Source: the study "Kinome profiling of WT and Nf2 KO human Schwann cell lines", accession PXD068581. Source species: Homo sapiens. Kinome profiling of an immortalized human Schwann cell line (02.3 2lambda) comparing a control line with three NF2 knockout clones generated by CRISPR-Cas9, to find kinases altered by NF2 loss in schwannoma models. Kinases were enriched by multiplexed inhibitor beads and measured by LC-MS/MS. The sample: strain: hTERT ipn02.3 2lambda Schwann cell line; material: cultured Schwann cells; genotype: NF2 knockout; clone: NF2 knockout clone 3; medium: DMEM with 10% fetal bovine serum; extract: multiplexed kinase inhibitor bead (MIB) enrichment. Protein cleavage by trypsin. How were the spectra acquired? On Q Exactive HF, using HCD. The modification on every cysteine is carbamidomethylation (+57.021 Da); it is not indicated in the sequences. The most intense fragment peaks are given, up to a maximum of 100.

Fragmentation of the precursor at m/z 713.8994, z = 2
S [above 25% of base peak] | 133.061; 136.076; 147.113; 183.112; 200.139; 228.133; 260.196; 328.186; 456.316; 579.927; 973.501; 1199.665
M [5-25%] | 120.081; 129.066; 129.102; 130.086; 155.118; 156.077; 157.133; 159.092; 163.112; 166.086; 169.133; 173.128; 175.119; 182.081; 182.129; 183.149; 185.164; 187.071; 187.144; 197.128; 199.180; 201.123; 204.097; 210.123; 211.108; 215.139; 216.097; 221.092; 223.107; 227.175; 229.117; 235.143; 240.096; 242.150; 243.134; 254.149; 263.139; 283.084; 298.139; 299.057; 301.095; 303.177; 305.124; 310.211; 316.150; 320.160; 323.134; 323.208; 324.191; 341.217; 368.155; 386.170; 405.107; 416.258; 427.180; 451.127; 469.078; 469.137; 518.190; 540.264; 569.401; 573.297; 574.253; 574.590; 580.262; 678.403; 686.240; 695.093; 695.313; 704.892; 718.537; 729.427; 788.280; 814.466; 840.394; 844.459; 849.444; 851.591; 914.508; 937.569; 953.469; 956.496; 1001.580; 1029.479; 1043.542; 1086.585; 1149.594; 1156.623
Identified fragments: 147.113 y1 +K, 260.196 y2 +L, 456.316 y4 +PV, 569.401 y5 +I, 729.427 y6 +C, 844.459 y7 +D, 973.501 y8 +E, 1086.585 y9 +I, 1199.665 y10 +L, 228.133 b2 +QV, 341.217 b3 +L, 129.102 y1-H2O, 130.086 y1-NH3, 210.123 b2-H2O, 211.108 b2-NH3, 323.208 b3-H2O, 324.191 b3-NH3, 840.394 b7-H2O, 953.469 b8-H2O, 1149.594 b10-H2O, 200.139 a2, 704.892 precursor-H2O(2+), 310.211 int. IPV, 405.107 int. EDC, 518.190 int. IEDC
Assignment: QVLIEDCIPVLK
Confidence in the match: 99%
Modifications: only the fixed ones; Share of listed intensity explained: 38%; Cleavages seen: 9 of 11; Stretches of unproven order: Q1-V2, P9-V10